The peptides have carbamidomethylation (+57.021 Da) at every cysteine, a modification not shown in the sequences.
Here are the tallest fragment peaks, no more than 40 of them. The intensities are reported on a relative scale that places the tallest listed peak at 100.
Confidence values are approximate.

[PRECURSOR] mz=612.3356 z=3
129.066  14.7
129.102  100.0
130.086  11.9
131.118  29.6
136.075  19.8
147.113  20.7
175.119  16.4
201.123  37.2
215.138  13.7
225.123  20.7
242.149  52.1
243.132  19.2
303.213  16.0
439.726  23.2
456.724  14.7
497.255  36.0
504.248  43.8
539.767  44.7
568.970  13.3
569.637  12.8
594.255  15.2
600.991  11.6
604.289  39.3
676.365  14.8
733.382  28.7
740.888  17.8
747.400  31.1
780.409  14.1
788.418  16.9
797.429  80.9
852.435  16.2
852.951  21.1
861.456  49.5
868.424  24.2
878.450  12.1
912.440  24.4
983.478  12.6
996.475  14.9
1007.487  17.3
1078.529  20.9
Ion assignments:
mz,ion
147.113,y1 +K
303.213,y2 +R
747.400,y6
740.888,y12^2
797.429,y13^2 +L
242.149,b2 +IQ
733.382,b6
129.102,y1-H2O
130.086,y1-NH3
788.418,y13-H2O^2
852.951,y14-NH3^2
225.123,b2-NH3
Top candidate: IQLELNQVKSEIDRK with a sodium ion in place of a proton (+21.982 Da) (unlocalised)
How sure: probable, 90%
Observed mass: 1833.985 Da

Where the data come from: Organism(s): Mus musculus. Digestion enzyme: trypsin. The measurements used Q Exactive HF as the mass spectrometer and HCD for fragmentation.